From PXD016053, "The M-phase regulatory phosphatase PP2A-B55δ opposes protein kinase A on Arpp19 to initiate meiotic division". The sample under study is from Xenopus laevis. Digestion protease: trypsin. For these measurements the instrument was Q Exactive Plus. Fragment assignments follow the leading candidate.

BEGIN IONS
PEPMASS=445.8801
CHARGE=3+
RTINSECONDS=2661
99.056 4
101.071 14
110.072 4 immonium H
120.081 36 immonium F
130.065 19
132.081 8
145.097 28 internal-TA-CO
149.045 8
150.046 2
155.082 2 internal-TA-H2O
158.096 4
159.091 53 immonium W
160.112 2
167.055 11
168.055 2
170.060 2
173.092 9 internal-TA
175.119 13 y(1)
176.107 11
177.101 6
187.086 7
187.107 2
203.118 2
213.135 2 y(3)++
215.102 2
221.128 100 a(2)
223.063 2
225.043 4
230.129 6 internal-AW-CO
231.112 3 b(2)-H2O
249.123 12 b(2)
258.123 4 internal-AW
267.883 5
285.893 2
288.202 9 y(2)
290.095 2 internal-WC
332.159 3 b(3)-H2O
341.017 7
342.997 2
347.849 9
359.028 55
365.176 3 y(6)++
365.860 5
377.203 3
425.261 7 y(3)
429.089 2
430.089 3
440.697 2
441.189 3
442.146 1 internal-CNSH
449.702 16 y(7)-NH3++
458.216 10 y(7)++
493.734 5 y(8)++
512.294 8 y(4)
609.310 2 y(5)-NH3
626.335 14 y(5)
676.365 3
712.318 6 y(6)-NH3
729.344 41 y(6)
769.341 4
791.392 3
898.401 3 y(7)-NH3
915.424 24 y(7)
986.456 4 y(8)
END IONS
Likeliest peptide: TFTAWCNSHLR
Reliability: 99%
Chemical formula: C59H86N18O16S; Error: -0.4 ppm; Intensity explained: 66%; Bond coverage: 9 of 10; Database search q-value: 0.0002